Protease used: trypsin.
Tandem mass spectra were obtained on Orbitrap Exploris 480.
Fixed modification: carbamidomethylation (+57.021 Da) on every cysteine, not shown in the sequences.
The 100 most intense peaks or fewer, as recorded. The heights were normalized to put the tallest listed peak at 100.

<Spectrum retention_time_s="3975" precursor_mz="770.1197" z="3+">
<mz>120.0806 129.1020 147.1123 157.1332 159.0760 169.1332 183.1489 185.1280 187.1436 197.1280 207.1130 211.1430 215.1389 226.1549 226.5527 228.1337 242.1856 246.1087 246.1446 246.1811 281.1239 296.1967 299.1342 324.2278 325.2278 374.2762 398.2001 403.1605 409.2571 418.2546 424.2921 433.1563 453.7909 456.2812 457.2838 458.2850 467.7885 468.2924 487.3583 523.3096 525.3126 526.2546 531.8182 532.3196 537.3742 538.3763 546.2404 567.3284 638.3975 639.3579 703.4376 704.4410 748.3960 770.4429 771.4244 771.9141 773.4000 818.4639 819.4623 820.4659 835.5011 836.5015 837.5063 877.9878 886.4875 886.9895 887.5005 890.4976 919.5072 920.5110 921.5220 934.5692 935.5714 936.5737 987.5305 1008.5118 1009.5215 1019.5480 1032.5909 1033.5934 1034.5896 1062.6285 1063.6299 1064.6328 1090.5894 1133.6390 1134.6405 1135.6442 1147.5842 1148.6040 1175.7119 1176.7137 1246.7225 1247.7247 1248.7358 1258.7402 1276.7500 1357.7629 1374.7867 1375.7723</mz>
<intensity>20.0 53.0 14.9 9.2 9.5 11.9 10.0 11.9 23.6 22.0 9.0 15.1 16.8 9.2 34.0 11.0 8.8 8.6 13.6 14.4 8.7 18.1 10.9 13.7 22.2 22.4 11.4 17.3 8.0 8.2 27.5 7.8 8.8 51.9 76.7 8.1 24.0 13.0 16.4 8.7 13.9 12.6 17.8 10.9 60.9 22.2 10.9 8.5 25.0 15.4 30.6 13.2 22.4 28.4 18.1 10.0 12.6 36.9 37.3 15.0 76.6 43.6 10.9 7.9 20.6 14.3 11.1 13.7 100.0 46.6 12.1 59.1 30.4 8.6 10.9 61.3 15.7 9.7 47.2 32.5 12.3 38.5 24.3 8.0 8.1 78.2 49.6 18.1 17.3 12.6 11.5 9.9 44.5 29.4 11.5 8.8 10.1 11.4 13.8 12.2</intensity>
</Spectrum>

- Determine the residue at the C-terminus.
  K, lysine.

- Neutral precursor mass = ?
  2307.337 Da, obtained as 3 × (m/z − 1.00728).

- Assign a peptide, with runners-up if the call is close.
  KPVVLPSNVQLTITDSEIKVK (firm)

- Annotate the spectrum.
  y1 147.1123 | y2 246.1811 | y3 374.2762 | y4 487.3583 | y6 703.4376 | y7 818.4639 | y8 919.5072 | y9 1032.5909 | y10 1133.6390 | y10^2+ 567.3284 | y11 1246.7225 | y12 1374.7867 | y16^2+ 886.4875 | b2 226.1549 | b4 424.2921 | b5 537.3742 | b8 835.5011 | b8^2+ 418.2546 | b9 934.5692 | b9^2+ 467.7885 | b10 1062.6285 | b10^2+ 531.8182 | b11 1175.7119 | b12 1276.7500 | y1-18 129.1020 | y12-17 1357.7629 | b10-17^2+ 523.3096 | b12-18 1258.7402 | int. PV-28 169.1332 | int. LP-28 183.1489 | int. LT-28 187.1436 | int. PV 197.1280 | int. LP 211.1430 | int. LT 215.1389 | int. VQ 228.1337 | int. IK 242.1856 | int. PSN-18 281.1239 | int. PVV 296.1967 | int. PSN 299.1342 | int. PSNV 398.2001 | int. TDSE 433.1563 | int. QLTI 456.2812 | b9^2+ iso1 468.2924 | b10^2+ iso1 532.3196 | b5 iso1 538.3763 | y6 iso1 704.4410 | y7 iso1 819.4623 | y7 iso2 820.4659 | b8 iso1 836.5015 | b8 iso2 837.5063 | y16^2+ iso1 886.9895 | y8 iso1 920.5110 | y8 iso2 921.5220 | b9 iso1 935.5714 | b9 iso2 936.5737 | y9 iso1 1033.5934 | y9 iso2 1034.5896 | b10 iso1 1063.6299 | b10 iso2 1064.6328 | y10 iso1 1134.6405 | y10 iso2 1135.6442 | b11 iso1 1176.7137 | y11 iso1 1247.7247 | y11 iso2 1248.7358